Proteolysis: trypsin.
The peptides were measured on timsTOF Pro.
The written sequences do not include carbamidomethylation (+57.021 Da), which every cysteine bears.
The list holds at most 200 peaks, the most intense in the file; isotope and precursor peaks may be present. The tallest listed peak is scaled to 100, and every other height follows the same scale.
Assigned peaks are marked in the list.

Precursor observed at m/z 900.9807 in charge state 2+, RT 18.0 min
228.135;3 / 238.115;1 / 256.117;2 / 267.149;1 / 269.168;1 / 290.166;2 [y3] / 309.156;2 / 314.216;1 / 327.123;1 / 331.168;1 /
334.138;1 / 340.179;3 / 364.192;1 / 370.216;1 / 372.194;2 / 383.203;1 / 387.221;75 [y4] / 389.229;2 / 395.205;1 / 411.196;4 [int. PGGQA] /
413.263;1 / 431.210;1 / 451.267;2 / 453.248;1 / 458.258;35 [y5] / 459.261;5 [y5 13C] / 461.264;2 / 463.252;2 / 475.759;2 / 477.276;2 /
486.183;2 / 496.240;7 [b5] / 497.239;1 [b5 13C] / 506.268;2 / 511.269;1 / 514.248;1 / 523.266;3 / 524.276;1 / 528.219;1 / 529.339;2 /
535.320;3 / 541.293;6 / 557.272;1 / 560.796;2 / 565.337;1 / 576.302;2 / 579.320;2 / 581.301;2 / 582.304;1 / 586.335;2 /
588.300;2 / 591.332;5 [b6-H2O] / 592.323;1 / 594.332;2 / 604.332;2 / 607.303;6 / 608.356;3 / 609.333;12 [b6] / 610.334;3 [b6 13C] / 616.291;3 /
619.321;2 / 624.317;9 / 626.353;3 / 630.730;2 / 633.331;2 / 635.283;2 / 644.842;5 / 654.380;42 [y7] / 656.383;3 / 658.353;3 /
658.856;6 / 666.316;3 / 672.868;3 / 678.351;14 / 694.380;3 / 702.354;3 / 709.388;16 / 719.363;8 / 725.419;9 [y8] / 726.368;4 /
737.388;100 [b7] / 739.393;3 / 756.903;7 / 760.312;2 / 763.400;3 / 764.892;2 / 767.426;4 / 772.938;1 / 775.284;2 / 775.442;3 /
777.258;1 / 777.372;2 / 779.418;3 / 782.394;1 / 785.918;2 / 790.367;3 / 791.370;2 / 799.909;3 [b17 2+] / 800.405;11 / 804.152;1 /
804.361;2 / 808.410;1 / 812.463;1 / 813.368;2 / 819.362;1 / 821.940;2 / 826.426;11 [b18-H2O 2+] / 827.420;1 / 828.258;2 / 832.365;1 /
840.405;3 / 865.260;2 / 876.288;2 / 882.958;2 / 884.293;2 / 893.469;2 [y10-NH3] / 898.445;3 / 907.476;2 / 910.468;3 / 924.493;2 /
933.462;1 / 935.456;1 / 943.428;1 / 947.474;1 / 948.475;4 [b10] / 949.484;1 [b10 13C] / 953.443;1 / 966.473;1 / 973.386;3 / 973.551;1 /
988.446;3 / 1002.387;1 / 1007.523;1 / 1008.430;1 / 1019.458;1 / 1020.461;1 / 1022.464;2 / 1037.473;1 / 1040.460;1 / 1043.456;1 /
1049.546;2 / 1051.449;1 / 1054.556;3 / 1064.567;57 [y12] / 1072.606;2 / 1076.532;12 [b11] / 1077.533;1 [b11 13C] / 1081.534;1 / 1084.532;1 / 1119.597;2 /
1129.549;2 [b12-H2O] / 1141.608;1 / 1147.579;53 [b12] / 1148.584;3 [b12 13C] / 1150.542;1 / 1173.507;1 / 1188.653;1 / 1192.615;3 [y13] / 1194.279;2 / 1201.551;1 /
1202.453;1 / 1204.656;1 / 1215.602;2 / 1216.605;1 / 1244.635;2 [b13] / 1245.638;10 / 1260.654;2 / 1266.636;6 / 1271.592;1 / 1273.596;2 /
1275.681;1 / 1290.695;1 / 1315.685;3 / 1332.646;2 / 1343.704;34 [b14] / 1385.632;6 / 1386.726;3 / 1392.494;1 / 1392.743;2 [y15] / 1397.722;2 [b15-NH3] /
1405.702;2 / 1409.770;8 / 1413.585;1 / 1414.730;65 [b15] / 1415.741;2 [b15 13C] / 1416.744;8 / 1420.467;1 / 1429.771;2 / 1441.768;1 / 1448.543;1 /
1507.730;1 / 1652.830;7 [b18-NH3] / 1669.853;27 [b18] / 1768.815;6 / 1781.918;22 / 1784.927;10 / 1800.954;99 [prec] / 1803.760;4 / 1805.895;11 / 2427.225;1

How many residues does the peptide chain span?
Residue count: 19.

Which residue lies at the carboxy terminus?
Leucine or isoleucine (L/I).

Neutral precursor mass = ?
1799.947 Da, calculated as (m/z − 1.00728) × 2.

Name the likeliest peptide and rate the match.
ISHASLQPGGQAPVAPSAL - very strong, 99%

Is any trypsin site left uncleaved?
No, none.

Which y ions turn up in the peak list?
y3, y4, y5, y7, y8, y12, y13 and y15.